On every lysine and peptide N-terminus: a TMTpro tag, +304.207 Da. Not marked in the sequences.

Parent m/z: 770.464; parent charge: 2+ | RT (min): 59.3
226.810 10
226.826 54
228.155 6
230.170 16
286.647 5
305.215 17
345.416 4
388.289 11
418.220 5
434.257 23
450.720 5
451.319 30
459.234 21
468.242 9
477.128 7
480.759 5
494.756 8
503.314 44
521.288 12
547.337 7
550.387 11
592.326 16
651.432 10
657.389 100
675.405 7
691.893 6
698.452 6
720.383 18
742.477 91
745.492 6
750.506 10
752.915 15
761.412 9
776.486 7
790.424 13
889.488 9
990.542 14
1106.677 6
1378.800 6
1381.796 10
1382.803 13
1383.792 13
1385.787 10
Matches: {"EIGADVTVK": 0.99}
PTMs: only the fixed ones | Elemental formula: C56[13C]14H120N12[15N]4O21 | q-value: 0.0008 | Taxon: Bdellovibrio bacteriovorus | Residues whose order the peaks leave open: G3-A4
Peak annotations:
mz,ion
451.32,y1
550.39,y2
651.43,y3
750.51,y4
1106.68,y8
434.26,b1
547.34,b2
675.41,b4
790.42,b5
889.49,b6
990.54,b7
657.39,b4-H2O
305.22,cleaved tag

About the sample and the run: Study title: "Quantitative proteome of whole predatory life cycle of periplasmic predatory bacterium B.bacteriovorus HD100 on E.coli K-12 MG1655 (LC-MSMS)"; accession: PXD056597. Sample species: Bdellovibrio bacteriovorus HD100. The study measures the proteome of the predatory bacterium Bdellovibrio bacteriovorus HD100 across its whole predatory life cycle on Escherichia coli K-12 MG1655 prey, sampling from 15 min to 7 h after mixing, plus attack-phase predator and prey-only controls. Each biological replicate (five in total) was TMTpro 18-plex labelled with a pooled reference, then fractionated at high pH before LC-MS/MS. Recorded for this sample: strain: HD100 and K-12 MG1655; material: cell pellet; genotype: wild type; medium: Ca/HEPES buffer. The digestion used trypsin. The measurements were made on Orbitrap Fusion Lumos.